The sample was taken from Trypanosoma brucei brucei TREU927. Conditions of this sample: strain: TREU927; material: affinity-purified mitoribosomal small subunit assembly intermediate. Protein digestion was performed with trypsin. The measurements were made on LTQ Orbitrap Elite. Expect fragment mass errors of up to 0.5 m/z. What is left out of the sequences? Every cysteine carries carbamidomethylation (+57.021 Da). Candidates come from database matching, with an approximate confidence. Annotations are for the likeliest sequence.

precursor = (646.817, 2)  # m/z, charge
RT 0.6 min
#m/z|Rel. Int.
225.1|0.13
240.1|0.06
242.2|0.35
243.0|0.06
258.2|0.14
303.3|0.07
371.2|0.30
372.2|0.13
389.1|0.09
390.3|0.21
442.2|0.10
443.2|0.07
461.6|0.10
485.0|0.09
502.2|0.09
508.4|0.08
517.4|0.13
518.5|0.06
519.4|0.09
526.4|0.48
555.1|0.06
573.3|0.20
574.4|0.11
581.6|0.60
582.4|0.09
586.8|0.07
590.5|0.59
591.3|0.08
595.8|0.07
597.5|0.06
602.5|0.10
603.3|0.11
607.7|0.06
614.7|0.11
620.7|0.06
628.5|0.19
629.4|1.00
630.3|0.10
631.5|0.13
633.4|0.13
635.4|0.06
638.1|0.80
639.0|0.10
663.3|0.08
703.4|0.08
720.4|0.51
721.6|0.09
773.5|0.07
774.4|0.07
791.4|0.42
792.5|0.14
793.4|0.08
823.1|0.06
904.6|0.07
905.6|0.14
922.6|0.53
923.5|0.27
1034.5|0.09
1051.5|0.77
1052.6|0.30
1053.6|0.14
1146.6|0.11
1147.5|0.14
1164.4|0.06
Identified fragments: 303.3 = y2; 390.3 = y3; 519.4 = y4; 633.4 = y5; 720.4 = y6; 791.4 = y7; 922.6 = y8; 1051.5 = y9; 526.4 = y9²⁺; 590.5 = y10²⁺; 242.2 = b2; 371.2 = b3; 502.2 = b4; 573.3 = b5; 1146.6 = b10; 703.4 = y6-NH3; 773.5 = y7-H2O; 1034.5 = y9-NH3; 225.1 = b2-NH3; 638.1 = precursor-H2O²⁺; 721.6 = y6 M+1; 792.5 = y7 M+1; 923.5 = y8 M+1; 1052.6 = y9 M+1
Interpretation: IQEMASNESRK
P(correct): 99%
Molecular formula: C51H89N17O20S
Intensity explained: 57%
Bond coverage: 10 of 10
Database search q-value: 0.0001